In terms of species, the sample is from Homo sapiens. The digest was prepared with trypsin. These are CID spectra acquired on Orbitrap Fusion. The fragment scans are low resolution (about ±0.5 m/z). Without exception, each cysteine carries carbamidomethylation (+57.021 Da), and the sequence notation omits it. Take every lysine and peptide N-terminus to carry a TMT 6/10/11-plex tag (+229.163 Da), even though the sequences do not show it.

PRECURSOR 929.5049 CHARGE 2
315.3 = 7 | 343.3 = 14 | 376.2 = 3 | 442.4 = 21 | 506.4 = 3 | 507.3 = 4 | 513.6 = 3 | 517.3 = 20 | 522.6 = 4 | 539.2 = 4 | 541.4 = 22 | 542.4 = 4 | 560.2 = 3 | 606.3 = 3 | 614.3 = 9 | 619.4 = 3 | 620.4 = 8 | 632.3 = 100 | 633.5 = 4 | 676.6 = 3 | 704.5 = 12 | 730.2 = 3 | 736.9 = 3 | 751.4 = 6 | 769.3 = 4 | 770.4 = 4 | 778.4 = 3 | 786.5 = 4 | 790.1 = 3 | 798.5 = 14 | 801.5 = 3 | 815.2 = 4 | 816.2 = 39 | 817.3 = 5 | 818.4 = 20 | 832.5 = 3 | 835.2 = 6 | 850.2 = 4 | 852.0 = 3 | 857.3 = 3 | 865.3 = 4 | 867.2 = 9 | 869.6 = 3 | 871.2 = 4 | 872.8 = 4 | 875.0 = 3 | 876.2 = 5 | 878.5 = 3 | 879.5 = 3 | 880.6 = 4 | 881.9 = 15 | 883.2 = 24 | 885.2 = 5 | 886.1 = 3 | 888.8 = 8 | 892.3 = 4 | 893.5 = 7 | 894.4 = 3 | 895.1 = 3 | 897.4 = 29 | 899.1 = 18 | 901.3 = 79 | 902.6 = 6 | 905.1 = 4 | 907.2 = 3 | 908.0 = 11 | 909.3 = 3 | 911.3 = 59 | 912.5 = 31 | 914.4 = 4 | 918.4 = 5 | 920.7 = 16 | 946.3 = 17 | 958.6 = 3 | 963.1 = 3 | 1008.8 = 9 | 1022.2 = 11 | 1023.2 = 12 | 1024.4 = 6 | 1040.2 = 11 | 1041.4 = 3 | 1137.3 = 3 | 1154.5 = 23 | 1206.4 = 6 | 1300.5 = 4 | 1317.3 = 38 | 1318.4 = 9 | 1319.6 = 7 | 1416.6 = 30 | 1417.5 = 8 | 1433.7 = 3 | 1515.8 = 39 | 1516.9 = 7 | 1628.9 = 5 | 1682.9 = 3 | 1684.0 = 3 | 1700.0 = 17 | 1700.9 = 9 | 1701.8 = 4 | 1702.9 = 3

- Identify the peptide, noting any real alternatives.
  IVVYNQPYINYSR
Assignment confidence: near certain, 99%

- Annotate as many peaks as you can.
  a1 315.3
b1 343.3
b2 442.4
y4 539.2
b3 541.4
b3 13C 542.4
b4 704.5
b5-NH3 801.5
b5 818.4
precursor-H2O(2+) 920.7
b6 946.3
y8 1040.2
y8 13C 1041.4
y9 1154.5
y10-NH3 1300.5
y10 1317.3
y10 13C 1318.4
y11 1416.6
y11 13C 1417.5
b10 1433.7
y12 1515.8
y12 13C 1516.9